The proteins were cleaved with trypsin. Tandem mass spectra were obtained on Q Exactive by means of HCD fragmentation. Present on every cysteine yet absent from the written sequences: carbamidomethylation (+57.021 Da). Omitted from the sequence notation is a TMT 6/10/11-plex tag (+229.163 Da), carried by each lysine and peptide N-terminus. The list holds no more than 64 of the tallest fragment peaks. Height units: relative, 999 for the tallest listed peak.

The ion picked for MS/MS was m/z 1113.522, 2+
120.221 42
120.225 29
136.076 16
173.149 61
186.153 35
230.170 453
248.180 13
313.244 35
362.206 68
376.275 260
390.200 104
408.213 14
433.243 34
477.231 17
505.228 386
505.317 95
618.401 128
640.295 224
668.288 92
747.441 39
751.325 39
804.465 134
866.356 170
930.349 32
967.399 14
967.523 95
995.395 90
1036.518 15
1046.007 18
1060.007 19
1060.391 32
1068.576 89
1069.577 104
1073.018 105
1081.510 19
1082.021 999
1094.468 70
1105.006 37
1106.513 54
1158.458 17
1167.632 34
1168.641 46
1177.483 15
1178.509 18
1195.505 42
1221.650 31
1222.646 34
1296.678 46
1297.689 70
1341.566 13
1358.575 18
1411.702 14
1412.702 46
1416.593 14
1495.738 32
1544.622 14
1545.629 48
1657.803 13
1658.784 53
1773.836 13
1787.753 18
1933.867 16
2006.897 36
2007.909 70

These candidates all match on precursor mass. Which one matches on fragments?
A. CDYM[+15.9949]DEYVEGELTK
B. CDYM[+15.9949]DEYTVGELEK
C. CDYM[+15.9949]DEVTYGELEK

Candidate C: CDYM[+15.9949]DEVTYGELEK. b and y ion matches: 8 for A, 12 for B and 15 for C.

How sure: almost certain, 99%
Peak annotations:
* 376.28 = y1
* 505.32 = y2
* 618.40 = y3
* 747.44 = y4
* 804.47 = y5
* 967.52 = y6
* 1068.58 = y7
* 1167.63 = y8
* 1296.68 = y9
* 1411.70 = y10
* 390.20 = b1
* 505.23 = b2
* 668.29 = b3
* 930.35 = b5
* 1158.46 = b7
* 1657.80 = y12-CH4SO
* 751.33 = b4-CH4SO
* 866.36 = b5-CH4SO
* 995.40 = b6-CH4SO
* 1094.47 = b7-CH4SO
* 1195.51 = b8-CH4SO
* 1358.58 = b9-CH4SO
* 362.21 = a1
* 477.23 = a2
* 640.30 = a3
* 1081.51 = precursor-CH4SO++
* 1105.01 = precursor-NH3++
* 136.08 = immonium Y
* 230.17 = tag ion
* 1069.58 = y7 isotope
* 1168.64 = y8 isotope
* 1297.69 = y9 isotope